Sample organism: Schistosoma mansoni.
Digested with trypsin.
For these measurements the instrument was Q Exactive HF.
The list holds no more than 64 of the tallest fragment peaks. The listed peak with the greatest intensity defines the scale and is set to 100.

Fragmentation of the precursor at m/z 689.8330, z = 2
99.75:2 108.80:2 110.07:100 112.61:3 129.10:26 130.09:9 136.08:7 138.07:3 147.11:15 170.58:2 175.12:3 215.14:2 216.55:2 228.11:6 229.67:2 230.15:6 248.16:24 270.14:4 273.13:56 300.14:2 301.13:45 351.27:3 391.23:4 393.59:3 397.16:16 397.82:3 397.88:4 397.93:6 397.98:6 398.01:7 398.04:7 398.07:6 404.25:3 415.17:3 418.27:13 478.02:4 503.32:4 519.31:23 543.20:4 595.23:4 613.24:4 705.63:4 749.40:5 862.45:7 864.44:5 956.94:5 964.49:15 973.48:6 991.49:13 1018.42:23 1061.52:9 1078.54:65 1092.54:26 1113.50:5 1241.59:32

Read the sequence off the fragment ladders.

The 2+ precursor ion, m/z 689.8330, has neutral mass 1377.651 Da.

y series from the C-terminal end, starting value H2O + H+ (19.018):
y1 147.11: +128.09 = K
y2 248.16: +101.05 = T
y4 418.27: +170.11 = perhaps A + V, or G + L/I (order unknown)
y5 519.31: +101.04 = T
y7 749.40: +230.09 = perhaps E + T, or M + V (order unknown)
y9 964.49: +215.09 = perhaps N + T, or Q + S (order unknown)
y10 1078.54: +114.05 = N
y11 1241.59: +163.05 = Y
From the final y ion to the whole peptide (MH+): 137.07 = H

Here is the b series, read from the N-terminus and starting from a proton (1.007):
b2 301.13: +300.12 = perhaps H + Y, or N + W (order unknown)
b3 415.17: +114.04 = N
b ion 1018.42: +603.25 = an unassigned stretch
What is left from the last b ion to MH+ less water: 342.23 = an unassigned stretch

Joining the ladders at b 1018.42 and y 418.27: 57.02 = G
Joining the ladders at b 1018.42 and y 248.16: 113.09 = L/I

Putting the steps together: HYN(215.09 Da)(230.09 Da)TGLTK. This is not a full sequence. Leu and Ile weigh the same, so both are written L.

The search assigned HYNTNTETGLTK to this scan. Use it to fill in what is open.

TN accounts for the 215.09 gap (calc. 215.091).
TE accounts for the 230.09 gap (calc. 230.090).
Total: 1377.652 Da calculated, 1377.651 Da from the precursor.

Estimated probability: 99%
Peak identities: 110.07 (Imm-H) | 129.10 (y1-H2O) | 130.09 (y1-NH3) | 136.08 (Imm-Y) | 147.11 (y1) | 215.14 (internal LT) | 230.15 (y2-H2O) | 248.16 (y2) | 273.13 (a2) | 301.13 (b2) | 397.16 (b3-H2O) | 415.17 (b3) | 418.27 (y4) | 519.31 (y5) | 613.24 (b5-NH3) | 749.40 (y7) | 964.49 (y9) | 1018.42 (b9) | 1061.52 (y10-NH3) | 1078.54 (y10) | 1113.50 (b10-H2O) | 1241.59 (y11)